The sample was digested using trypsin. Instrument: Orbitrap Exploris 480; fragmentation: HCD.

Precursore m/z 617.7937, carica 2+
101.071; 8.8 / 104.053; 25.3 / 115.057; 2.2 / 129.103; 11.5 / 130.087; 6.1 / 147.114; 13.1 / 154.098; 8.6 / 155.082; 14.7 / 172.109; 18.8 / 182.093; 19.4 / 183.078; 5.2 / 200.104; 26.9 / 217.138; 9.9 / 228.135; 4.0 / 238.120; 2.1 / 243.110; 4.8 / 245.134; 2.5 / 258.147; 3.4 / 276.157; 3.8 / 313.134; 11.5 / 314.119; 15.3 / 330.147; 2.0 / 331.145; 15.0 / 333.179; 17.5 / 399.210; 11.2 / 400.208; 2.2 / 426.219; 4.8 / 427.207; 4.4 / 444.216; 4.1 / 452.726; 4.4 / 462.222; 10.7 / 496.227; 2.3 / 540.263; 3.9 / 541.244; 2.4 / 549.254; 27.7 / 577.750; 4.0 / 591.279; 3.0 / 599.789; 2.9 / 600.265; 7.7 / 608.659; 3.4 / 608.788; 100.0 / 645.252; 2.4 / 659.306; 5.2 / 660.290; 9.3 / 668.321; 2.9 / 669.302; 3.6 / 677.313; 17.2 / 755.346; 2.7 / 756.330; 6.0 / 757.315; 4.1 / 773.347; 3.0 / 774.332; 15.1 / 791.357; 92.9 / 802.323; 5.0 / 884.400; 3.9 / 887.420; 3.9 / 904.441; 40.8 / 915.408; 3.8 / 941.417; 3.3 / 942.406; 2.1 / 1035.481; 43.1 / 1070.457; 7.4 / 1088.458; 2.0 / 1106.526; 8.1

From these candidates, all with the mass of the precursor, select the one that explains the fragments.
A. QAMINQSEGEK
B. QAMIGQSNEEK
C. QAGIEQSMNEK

A, i.e. QAMINQSEGEK. Count the b and y ions that match: 13 for A, 10 for B and 6 for C.

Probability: 0.99
Peak identities:
| m/z | ion |
|---|---|
| 101.07 | a1 |
| 104.05 | immonium M |
| 129.10 | y1-18 |
| 130.09 | y1-17 |
| 147.11 | y1 |
| 172.11 | a2 |
| 182.09 | b2-18 |
| 183.08 | b2-17 |
| 200.10 | b2 |
| 217.14 | MI-28 internal |
| 228.14 | IN internal |
| 243.11 | NQ internal |
| 245.13 | MI internal |
| 258.15 | y2-18 |
| 276.16 | y2 |
| 313.13 | b3-18 |
| 314.12 | b3-17 |
| 331.15 | b3 |
| 333.18 | y3 |
| 426.22 | b4-18 |
| 427.21 | b4-17 |
| 444.22 | y4-18 |
| 452.73 | y8^2 |
| 462.22 | y4 |
| 540.26 | b5-18 |
| 541.24 | b5-17 |
| 549.25 | y5 |
| 608.79 | parent-18^2 |
| 659.31 | y6-18 |
| 660.29 | y6-17 |
| 668.32 | b6-18 |
| 669.30 | b6-17 |
| 677.31 | y6 |
| 773.35 | y7-18 |
| 774.33 | y7-17 |
| 791.36 | y7 |
| 884.40 | b8-18 |
| 887.42 | y8-17 |
| 904.44 | y8 |
| 941.42 | b9-18 |
| 942.41 | b9-17 |
| 1035.48 | y9 |
| 1070.46 | b10-18 |
| 1106.53 | y10 |